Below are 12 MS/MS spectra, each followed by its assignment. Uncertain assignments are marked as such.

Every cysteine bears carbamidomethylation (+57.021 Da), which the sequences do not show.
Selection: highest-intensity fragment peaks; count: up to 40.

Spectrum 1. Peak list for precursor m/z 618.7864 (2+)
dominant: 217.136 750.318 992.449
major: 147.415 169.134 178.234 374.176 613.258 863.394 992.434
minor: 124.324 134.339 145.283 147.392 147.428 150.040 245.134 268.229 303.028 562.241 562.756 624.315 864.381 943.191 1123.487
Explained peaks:
217.136 a_2
750.318 y_8
613.258 y_7
374.176 b_3
863.394 y_9
992.434 y_10
562.241 y_11++
1123.487 y_11
245.134 b_2
624.315 b_5
Proposed sequence: LMELHGEGGSGK, carrying a sodium ion in place of a proton (+21.982 Da) at an undetermined site, probability 0.40
Observed mass: 1235.558 Da

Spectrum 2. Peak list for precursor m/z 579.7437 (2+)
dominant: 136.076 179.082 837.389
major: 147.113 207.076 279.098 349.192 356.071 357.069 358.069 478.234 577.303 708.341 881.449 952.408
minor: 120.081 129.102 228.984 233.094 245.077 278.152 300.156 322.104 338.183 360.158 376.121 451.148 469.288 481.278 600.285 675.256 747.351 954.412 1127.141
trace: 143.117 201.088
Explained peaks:
136.076 Y immonium
179.082 a_1
837.389 y_7
577.303 y_5
952.408 y_8
708.341 y_6
207.076 b_1
349.192 y_3
478.234 y_4
147.113 y_1
322.104 b_2
245.077 int DE
129.102 y_1-H2O
451.148 b_3
278.152 y_2
300.156 int VEA
360.158 int EMV
376.121 int DEM
201.088 int EA
Proposed sequence: (carb)-YDEMVEAMK, probability 0.85
Molecular formula: C48H75N11O18S2
Bonds covered: 8 of 8
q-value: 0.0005
Observed mass: 1157.473 Da

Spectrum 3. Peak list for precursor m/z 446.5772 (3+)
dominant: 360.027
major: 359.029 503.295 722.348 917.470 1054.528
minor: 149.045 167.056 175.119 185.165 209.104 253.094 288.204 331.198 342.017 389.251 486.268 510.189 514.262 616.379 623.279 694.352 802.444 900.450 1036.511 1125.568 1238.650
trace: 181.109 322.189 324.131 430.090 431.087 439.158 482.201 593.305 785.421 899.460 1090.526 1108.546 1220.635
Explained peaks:
503.295 y_4
917.470 y_8
722.348 b_7
1054.528 y_9
802.444 y_7
389.251 y_3
1036.511 y_9-H2O
209.104 int AH
185.165 a_2
616.379 y_5
1125.568 y_10
900.450 y_8-NH3
175.119 y_1
486.268 y_4-NH3
694.352 a_7
253.094 int HN(deam)
1238.650 y_11
288.204 y_2
439.158 int HN(deam)GE
324.131 int AHN(deam)
899.460 y_8-H2O
785.421 y_7-NH3
1220.635 y_11-H2O
593.305 b_6
181.109 int AH-CO
1108.546 y_10-NH3
322.189 int LAH
Proposed sequence: VLAHN(deam)GEINTLR, probability 0.99
Molecular formula: C57H96N18O19
Bonds covered: 11 of 11
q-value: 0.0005
Observed mass: 1336.710 Da

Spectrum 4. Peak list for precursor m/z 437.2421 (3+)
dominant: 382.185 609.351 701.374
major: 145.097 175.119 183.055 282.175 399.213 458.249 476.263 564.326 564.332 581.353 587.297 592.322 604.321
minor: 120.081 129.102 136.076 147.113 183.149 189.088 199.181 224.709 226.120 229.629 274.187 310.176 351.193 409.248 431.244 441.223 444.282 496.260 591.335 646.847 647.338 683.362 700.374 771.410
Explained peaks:
701.374 y_5
609.351 b_5
382.185 b_3-NH3
458.249 y_3-H2O
476.263 y_3
592.322 b_5-NH3
604.321 y_4
581.353 a_5
175.119 y_1
587.297 y_4-NH3
399.213 b_3
226.120 int PQ
274.187 y_2
496.260 b_4
431.244 precursor-H2O+++
351.193 y_5++
591.335 y_9++
Proposed sequence: QNRPIPQW(ox)VR, probability 0.90
Molecular formula: C58H92N20O15
Bonds covered: 8 of 9
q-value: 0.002
Observed mass: 1308.704 Da

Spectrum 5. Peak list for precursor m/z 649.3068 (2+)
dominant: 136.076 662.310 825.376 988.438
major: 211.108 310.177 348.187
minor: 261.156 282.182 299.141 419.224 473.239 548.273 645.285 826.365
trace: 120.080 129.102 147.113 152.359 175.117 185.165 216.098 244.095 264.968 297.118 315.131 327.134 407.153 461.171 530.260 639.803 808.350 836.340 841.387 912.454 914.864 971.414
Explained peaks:
988.438 y_9
136.076 Y immonium
662.310 y_7
825.376 y_8
310.177 b_3
211.108 b_2
348.187 y_4
419.224 y_5
299.141 int YY-CO
548.273 y_6
282.182 a_3
261.156 y_3
473.239 b_4
645.285 y_7-NH3
407.153 int YNE
327.134 int YY
129.102 y_1-H2O
808.350 y_8-NH3
147.113 y_1
530.260 y_6-H2O
971.414 y_9-NH3
244.095 int NE
315.131 int NEA
297.118 int NEA-H2O
216.098 int ASG
Proposed sequence: IN(-nh3)VYYNEASGGK, probability 0.75
Observed mass: 1296.599 Da

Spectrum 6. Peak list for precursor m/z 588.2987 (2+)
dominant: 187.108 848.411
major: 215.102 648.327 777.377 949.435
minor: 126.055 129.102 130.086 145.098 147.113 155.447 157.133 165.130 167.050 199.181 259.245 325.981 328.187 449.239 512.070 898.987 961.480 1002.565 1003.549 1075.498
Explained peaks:
848.411 y_9
187.108 a_2
215.102 b_2
777.377 y_8
648.327 y_7
449.239 y_5
147.113 y_1
129.102 y_1-H2O
328.187 b_3
130.086 y_1-NH3
Proposed sequence: DVIAQ(deam)AQSGTGK, probability 0.98
Molecular formula: C48H82N14O20
Bonds covered: 6 of 11
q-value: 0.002
Observed mass: 1174.583 Da

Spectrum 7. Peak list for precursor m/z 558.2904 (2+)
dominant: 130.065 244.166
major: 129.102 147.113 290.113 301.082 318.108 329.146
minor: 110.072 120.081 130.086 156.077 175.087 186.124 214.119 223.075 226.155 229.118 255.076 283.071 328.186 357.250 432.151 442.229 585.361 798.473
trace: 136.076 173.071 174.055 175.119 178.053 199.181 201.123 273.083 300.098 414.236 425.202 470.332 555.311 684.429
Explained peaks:
244.166 y_2
290.113 a_2
329.146 int NVD
318.108 b_2
129.102 y_1-H2O
147.113 y_1
442.229 int NVDL
226.155 y_2-H2O
214.119 int NV
130.086 y_1-NH3
798.473 y_7
328.186 int VDL
357.250 y_3
432.151 b_3
229.118 int DL
186.124 int NV-CO
585.361 y_5
300.098 b_2-H2O
201.123 int DL-CO
684.429 y_6
470.332 y_4
Proposed sequence: DW(ox)NVDLIPK, probability 0.75
Observed mass: 1114.566 Da

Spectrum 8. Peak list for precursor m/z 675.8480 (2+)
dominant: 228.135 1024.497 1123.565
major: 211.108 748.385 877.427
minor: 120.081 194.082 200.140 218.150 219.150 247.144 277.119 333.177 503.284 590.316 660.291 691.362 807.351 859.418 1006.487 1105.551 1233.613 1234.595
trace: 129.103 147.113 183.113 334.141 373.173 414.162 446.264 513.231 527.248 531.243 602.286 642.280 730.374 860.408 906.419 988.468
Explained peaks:
228.135 b_2
1024.497 y_10
1123.565 y_11
748.385 y_8
877.427 y_9
211.108 b_2-NH3
333.177 y_3
590.316 y_6
503.284 y_5
218.150 y_2
200.140 a_2
859.418 y_9-H2O
277.119 int FE
1234.595 y_12-NH3
120.081 F immonium
691.362 y_7
1105.551 y_11-H2O
219.150 int VF-CO
1006.487 y_10-H2O
1233.613 y_12-H2O
247.144 int VF
446.264 y_4
860.408 y_9-NH3
373.173 int SGID
147.113 y_1
730.374 y_8-H2O
129.103 y_1-H2O
334.141 int FEG
Proposed sequence: VQVFEGTSGIDAK, probability 0.99
Molecular formula: C59H95N15O21
Bonds covered: 11 of 12
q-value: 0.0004
Observed mass: 1349.681 Da
Termini: one end was not made by the enzyme

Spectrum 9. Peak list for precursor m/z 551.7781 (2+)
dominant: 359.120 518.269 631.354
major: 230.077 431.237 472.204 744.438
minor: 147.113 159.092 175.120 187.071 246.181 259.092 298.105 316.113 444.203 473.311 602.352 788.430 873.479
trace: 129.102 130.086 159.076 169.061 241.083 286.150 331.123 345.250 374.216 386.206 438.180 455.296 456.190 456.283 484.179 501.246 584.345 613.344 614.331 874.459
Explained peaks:
631.354 y_6
518.269 y_5
359.120 b_3
744.438 y_7
431.237 y_4
230.077 b_2
472.204 b_4
873.479 y_8
259.092 int EE
175.120 y_1
331.123 a_3
374.216 y_3
614.331 y_6-NH3
501.246 y_5-NH3
241.083 int EE-H2O
613.344 y_6-H2O
286.150 y_2-NH3
Proposed sequence: (carb)-GEEILSGAQR, probability 0.90
Molecular formula: C44H75N15O18
Bonds covered: 7 of 9
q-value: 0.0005
Observed mass: 1101.542 Da

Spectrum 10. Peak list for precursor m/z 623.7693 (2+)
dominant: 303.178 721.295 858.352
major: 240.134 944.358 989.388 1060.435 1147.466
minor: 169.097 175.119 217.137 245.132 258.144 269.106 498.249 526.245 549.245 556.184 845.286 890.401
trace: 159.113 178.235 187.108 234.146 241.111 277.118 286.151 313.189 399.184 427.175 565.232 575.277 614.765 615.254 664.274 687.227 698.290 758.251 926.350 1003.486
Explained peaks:
858.352 y_7
303.178 y_2
721.295 y_6
1147.466 y_10
240.134 b_3-H2O
944.358 b_9
989.388 y_8
1060.435 y_9
549.245 y_4
258.144 b_3
498.249 a_5
169.097 b_2-H2O
175.119 y_1
269.106 int MH
526.245 b_5
286.151 y_2-NH3
664.274 y_5
698.290 b_7
187.108 b_2
159.113 a_2
241.111 int MH-CO
427.175 int SAMH
926.350 b_9-H2O
615.254 precursor-NH3++
565.232 y_10-H2O++
614.765 precursor-H2O++
Proposed sequence: VSAMHGDMDQR, probability 0.99
Molecular formula: C48H79N17O18S2
Bonds covered: 9 of 10
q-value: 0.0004
Observed mass: 1245.524 Da
Termini: one end was not made by the enzyme

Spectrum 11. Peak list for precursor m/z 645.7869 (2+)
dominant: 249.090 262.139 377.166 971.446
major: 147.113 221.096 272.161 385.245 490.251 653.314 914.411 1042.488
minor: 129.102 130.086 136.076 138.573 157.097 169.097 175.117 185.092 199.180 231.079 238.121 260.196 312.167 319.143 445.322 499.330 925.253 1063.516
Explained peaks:
377.166 y_3
262.139 y_2
249.090 b_2
971.446 y_8
1042.488 y_9
653.314 y_5
490.251 y_4
147.113 y_1
221.096 a_2
914.411 b_8
129.102 y_1-H2O
136.076 Y immonium
231.079 b_2-H2O
130.086 y_1-NH3
185.092 b_2-CH4SO
Proposed sequence: M(ox)TAGNFYLN(deam)DK, probability 0.70; else M(ox)TAGNFYIN(deam)DK, probability 0.30
Observed mass: 1289.559 Da

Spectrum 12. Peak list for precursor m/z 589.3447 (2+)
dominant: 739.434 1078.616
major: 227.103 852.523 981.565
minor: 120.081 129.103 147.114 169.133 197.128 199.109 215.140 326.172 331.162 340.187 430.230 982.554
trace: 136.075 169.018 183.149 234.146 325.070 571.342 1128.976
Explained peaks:
1078.616 y_10
739.434 y_7
227.103 y_2-NH3
852.523 y_8
981.565 y_9
340.187 int PEL
169.133 a_2
430.230 y_4
326.172 b_3
331.162 y_3
147.114 y_1
129.103 y_1-H2O
197.128 b_2
Proposed sequence: VPELPLVVSD(-h2o)K, probability 0.55; else VPELPLVVS(-h2o)DK, probability 0.30
Observed mass: 1176.675 Da

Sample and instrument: The study covers Spodoptera frugiperda and Trichoplusia ni. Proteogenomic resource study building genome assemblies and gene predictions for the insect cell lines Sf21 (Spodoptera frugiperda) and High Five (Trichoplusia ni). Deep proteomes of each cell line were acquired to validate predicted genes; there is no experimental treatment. Cleavage enzyme: trypsin. Fragment peaks have been charge-reduced to 1+ wherever their charge could be determined.